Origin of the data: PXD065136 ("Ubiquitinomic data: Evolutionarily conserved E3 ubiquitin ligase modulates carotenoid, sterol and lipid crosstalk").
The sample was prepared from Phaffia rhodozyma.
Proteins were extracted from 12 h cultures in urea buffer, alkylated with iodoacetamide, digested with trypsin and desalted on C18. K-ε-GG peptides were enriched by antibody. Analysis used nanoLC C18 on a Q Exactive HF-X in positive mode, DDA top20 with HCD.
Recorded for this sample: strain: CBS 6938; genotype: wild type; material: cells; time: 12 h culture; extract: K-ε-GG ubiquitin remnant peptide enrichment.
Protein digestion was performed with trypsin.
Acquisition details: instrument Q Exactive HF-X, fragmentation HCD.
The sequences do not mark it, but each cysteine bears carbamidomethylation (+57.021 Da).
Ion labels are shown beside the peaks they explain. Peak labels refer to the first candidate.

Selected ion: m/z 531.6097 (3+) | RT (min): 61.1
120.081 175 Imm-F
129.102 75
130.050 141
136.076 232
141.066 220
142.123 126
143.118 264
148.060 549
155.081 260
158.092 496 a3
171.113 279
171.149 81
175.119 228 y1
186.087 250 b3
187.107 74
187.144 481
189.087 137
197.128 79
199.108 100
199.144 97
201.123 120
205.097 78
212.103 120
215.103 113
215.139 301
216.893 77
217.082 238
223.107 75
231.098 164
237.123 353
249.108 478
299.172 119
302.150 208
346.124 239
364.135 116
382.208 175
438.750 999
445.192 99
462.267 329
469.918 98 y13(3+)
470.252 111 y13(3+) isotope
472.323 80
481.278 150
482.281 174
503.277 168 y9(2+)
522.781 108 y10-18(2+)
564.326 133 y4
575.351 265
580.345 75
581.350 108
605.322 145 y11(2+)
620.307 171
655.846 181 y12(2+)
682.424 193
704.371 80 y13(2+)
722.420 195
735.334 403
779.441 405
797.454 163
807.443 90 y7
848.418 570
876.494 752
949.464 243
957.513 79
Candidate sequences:
1) GGAPTFGPTGSVFNKR: probable
Chemical formula: C71H109N21O21
Calculated mass: 1591.8107 Da
Share of listed intensity explained: 16%
From protein: Translation initiation factor 4F, ribosome/mRNA-bridging subunit (EIF-4G) (A0A0F7SGR1)
Residues: 1418-1433
Taxon: Phaffia rhodozyma
Measured neutral mass: 1591.807 Da
Termini: one end was not made by the enzyme